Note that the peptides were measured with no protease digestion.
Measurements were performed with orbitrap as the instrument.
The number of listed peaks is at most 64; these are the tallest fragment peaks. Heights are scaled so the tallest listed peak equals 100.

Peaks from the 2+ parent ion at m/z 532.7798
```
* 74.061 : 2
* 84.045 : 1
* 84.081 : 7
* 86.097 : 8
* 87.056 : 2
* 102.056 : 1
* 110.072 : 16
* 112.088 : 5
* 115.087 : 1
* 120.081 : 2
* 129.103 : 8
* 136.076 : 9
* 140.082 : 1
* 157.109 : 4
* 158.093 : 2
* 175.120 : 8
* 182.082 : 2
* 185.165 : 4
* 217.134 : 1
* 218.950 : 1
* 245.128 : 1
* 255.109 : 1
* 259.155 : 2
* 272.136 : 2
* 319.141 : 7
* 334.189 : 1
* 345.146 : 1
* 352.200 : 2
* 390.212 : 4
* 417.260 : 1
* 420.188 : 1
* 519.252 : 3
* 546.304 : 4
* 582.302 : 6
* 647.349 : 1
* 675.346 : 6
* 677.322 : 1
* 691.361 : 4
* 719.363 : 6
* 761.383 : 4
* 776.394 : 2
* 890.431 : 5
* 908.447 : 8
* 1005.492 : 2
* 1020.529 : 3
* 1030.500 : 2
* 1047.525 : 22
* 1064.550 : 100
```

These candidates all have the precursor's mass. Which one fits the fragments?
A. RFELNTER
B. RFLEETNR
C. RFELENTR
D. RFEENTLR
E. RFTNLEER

Best fit: B
Matched b and y ions per candidate: 6 for A, 10 for B, 8 for C, 4 for D and 4 for E.

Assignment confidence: 99%
What each peak is: 175.120: y1 +R, 390.212: y3 +TN, 519.252: y4 +E, 761.383: y6 +LE, 908.447: y7 +F, 417.260: b3 +RFL, 546.304: b4 +E, 675.346: b5 +E, 776.394: b6 +T, 890.431: b7 +N, 157.109: y1-H2O, 158.093: y1-NH3, 272.136: y2-NH3, 647.349: a5, 1064.550: precursor, 74.061: immonium T, 84.045: immonium E-H2O, 86.097: immonium L/I, 87.056: immonium N, 102.056: immonium E, 112.088: immonium R-NH3, 120.081: immonium F